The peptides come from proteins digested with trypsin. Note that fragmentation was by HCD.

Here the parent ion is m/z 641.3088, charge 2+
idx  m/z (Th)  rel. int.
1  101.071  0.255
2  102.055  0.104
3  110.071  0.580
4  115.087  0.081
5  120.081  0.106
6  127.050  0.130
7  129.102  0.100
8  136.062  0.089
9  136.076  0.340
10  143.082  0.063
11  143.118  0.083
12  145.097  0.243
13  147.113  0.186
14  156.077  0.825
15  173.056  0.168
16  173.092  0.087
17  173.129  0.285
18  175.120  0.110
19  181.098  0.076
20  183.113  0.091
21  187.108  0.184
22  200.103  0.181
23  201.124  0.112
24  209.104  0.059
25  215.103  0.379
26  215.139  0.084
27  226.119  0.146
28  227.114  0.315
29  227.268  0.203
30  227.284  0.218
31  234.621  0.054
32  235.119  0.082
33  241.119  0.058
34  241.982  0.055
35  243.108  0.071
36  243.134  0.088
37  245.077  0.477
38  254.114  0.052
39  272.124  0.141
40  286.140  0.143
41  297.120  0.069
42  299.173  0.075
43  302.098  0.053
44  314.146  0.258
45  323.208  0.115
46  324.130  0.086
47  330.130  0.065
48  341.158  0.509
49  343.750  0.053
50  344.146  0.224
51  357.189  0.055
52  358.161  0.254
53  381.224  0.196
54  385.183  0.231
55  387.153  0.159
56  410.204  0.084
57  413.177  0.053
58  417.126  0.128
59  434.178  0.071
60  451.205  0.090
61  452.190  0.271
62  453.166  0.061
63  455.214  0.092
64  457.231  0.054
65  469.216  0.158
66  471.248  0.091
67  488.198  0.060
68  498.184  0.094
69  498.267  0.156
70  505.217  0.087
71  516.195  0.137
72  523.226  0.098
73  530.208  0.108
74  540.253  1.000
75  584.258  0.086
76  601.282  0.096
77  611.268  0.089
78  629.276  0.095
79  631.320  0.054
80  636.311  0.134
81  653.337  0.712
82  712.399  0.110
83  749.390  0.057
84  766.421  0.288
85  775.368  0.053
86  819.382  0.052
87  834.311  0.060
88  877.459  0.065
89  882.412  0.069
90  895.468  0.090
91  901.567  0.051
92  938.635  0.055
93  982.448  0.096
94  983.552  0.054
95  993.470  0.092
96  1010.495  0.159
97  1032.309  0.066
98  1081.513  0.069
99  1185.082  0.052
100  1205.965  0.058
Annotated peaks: y_1 +H at 156.077 | y_2 +A at 227.114 | y_3 +N at 341.158 | y_4 +Q at 469.216 | y_5 +A at 540.253 | y_6 +I at 653.337 | y_7 +L at 766.421 | y_8 +E at 895.468 | y_9 +D at 1010.495 | b_2 +GD at 173.056 | b_3 +V at 272.124 | b_4 +D at 387.153 | b_5 +E at 516.195 | b_6 +L at 629.276 | y_2-H2O at 209.104 | y_3-NH3 at 324.130 | y_4-H2O at 451.205 | y_4-NH3 at 452.190 | y_5-NH3 at 523.226 | y_6-NH3 at 636.311 | y_7-NH3 at 749.390 | y_8-H2O at 877.459 | y_9-NH3 at 993.470 | b_3-H2O at 254.114 | b_5-H2O at 498.184 | b_6-H2O at 611.268 | a_5 at 488.198 | a_6 at 601.282 | int(DV-CO) at 187.108 | int(AQ) at 200.103 | int(DV) at 215.103 | int(EL-CO) at 215.139 | int(QN) at 243.108 | int(EL) at 243.134 | int(DE) at 245.077 | int(AQN) at 314.146 | int(DVD) at 330.130 | int(VDE) at 344.146 | int(DEL) at 358.161 | int(AQNA) at 385.183 | int(VDEL) at 457.231 | int(DELI) at 471.248 | imm(Q) at 101.071 | imm(E) at 102.055 | imm(H) at 110.071
Peptide candidates:
#1 GDVDELIAQNAH (99%)
PTMs: none
Formula: C53H84N16O21
Precursor mass error: +2.6 ppm
Backbone bonds with an ion: 10 of 11
Cleavage: one end was not made by the enzyme